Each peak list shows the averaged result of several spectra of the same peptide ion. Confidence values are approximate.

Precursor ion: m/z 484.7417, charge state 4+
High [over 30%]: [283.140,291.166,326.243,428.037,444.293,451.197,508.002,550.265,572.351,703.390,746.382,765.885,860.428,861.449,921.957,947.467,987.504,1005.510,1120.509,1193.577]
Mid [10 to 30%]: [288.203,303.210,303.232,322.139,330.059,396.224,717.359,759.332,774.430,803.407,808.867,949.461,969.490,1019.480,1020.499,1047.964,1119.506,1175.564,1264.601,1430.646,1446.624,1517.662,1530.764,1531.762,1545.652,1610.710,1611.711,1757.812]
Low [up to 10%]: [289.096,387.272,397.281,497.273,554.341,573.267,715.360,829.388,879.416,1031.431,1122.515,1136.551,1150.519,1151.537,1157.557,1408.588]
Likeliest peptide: IIVAC[Carbamidomethyl]DAGMGSSAMGAGVLR (prob. 99%)
Modifications: carbamidomethylation on C5
Elemental formula: C79H138N24O26S3
Calculated mass: 1934.9376 Da
Source protein: PTS system mannitol-specific EIICBA component (mtlA, P00550)
Annotated peaks:
y2	288.203
b3	326.243
y3	387.272
b4	397.281
y4	444.293
y6	572.351
y7	703.390
y8	774.430
y9	861.449
y11-H2O	987.504
y11	1005.510
y12	1136.551
y13-H2O	1175.564
y13	1193.577
y14	1264.601
y17	1610.710
y17 isotope	1611.711

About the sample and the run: The origin of the sample is Escherichia coli. Peptide fragmentation: HCD.